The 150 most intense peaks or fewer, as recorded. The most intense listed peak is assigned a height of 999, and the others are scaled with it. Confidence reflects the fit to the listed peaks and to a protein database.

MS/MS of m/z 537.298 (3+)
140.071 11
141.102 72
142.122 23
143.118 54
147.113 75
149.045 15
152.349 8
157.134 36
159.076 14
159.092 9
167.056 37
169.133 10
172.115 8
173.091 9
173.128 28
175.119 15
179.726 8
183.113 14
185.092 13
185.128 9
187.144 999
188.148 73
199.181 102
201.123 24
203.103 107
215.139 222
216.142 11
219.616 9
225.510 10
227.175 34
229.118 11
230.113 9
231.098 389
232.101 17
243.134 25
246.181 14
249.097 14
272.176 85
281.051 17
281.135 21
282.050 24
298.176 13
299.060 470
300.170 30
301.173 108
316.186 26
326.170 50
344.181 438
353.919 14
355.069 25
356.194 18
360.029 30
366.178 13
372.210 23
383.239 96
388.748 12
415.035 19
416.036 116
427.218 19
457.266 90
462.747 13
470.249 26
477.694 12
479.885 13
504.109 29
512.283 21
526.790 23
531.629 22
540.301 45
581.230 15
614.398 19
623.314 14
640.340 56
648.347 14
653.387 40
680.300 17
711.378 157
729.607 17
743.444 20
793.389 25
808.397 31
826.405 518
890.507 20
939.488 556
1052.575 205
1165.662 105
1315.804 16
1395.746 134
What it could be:
1) TLTELILDAQEHVK (prob. 99%)
PTMs: none
Explained intensity: 74%
Bond coverage: 12 of 13
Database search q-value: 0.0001
Organism: Mus musculus
Observed mass: 1608.872 Da
Order taken from the database: T1-L2
Ions assigned:
ion	m/z
y1	147.113
a2	187.144
a2 iso1	188.148
internal LI-CO	199.181
internal LD-CO	201.123
internal TE-CO	203.103
b2	215.139
b2 iso1	216.142
internal LI	227.175
internal LD	229.118
internal TE	231.098
internal TE iso1	232.101
internal EL	243.134
y2	246.181
b3-H2O	298.176
b3	316.186
internal LTE-H2O	326.170
internal LTE	344.181
y6++	356.194
internal EHV	366.178
y3	383.239
b4-H2O	427.218
internal LTEL	457.266
y8++	470.249
y4	512.283
y9++	526.790
b5-H2O	540.301
y5-NH3	623.314
y5	640.340
b6-H2O	653.387
y6	711.378
y7-H2O	808.397
y7	826.405
y8	939.488
y9	1052.575
y10	1165.662
y12	1395.746

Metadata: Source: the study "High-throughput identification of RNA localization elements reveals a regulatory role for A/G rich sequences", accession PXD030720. The sample originates from Mus musculus. Desthiobiotinylated in vitro transcribed RNA probes on streptavidin beads incubated with differentiated CAD or N2a cell lysate; eluates TCA-precipitated, microwave-assisted trypsin digestion; nanoAcquity UPLC with Q Exactive, HCD; MaxQuant label-free. The sample: material: RNA pull-down eluate from differentiated neuronal cell lysate; extract: desthiobiotinylated RNA affinity purification. Proteins were proteolysed with trypsin. Source instrument: Q Exactive HF. Where isotope peaks gave a fragment's charge, it was converted to its singly charged m/z.